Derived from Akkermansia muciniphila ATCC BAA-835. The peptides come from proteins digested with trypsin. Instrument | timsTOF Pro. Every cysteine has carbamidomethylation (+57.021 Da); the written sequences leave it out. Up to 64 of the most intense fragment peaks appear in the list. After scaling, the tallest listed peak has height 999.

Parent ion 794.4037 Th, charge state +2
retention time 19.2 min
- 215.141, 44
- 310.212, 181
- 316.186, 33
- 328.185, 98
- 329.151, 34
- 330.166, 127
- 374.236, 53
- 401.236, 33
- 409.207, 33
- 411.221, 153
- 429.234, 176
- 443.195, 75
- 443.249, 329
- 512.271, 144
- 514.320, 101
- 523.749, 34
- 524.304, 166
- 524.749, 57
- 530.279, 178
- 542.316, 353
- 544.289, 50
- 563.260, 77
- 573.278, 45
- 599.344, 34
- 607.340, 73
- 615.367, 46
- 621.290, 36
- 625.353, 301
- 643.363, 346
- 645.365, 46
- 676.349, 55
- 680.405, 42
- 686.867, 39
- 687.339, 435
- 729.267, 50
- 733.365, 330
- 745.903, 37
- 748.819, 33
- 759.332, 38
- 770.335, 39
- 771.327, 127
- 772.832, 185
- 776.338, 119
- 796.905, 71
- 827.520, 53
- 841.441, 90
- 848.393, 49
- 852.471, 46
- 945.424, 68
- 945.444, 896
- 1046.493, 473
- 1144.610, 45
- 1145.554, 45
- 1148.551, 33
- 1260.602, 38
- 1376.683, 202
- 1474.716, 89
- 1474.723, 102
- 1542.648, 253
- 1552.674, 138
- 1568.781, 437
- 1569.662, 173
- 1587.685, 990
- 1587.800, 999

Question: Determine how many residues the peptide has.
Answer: The peptide is 14 residues long.

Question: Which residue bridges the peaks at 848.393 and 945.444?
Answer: It works out to 97.051, which fits proline (P) (residue mass 97.053).

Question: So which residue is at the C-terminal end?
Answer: Arginine, written R.

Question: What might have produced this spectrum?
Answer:
  ITIDVTPDGLCEVR | 99%

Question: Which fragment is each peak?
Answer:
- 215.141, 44 b2
- 310.212, 181 b3-H2O
- 316.186, 33 ?
- 328.185, 98 internal IDV
- 329.151, 34 ?
- 330.166, 127 internal TID
- 374.236, 53 ?
- 401.236, 33 ?
- 409.207, 33 ?
- 411.221, 153 ?
- 429.234, 176 internal TIDV
- 443.195, 75 ?
- 443.249, 329 b4
- 512.271, 144 ?
- 514.320, 101 a5
- 523.749, 34 y9++
- 524.304, 166 b5-H2O
- 524.749, 57 ?
- 530.279, 178 ?
- 542.316, 353 b5
- 544.289, 50 ?
- 563.260, 77 y4
- 573.278, 45 y10++
- 599.344, 34 ?
- 607.340, 73 ?
- 615.367, 46 a6
- 621.290, 36 ?
- 625.353, 301 b6-H2O
- 643.363, 346 b6
- 645.365, 46 ?
- 676.349, 55 y5
- 680.405, 42 ?
- 686.867, 39 ?
- 687.339, 435 y12++
- 729.267, 50 ?
- 733.365, 330 y6
- 745.903, 37 ?
- 748.819, 33 ?
- 759.332, 38 ?
- 770.335, 39 ?
- 771.327, 127 ?
- 772.832, 185 ?
- 776.338, 119 ?
- 796.905, 71 ?
- 827.520, 53 ?
- 841.441, 90 ?
- 848.393, 49 y7
- 852.471, 46 ?
- 945.424, 68 ?
- 945.444, 896 y8
- 1046.493, 473 y9
- 1144.610, 45 ?
- 1145.554, 45 y10
- 1148.551, 33 ?
- 1260.602, 38 y11
- 1376.683, 202 ?
- 1474.716, 89 ?
- 1474.723, 102 y13
- 1542.648, 253 ?
- 1552.674, 138 ?
- 1568.781, 437 ?
- 1569.662, 173 ?
- 1587.685, 990 ?
- 1587.800, 999 p

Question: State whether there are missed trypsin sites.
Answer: Missed sites: 0.

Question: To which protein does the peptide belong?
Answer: DNA topoisomerase (ATP-hydrolyzing) (Amuc_1194, B2URD4), residues 61 to 74.

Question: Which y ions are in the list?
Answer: y4, y5, y6, y7, y8, y9, y10, y11, y12 and y13.

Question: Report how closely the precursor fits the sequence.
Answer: The theoretical m/z is 794.4060, which gives an error of -2.9 ppm.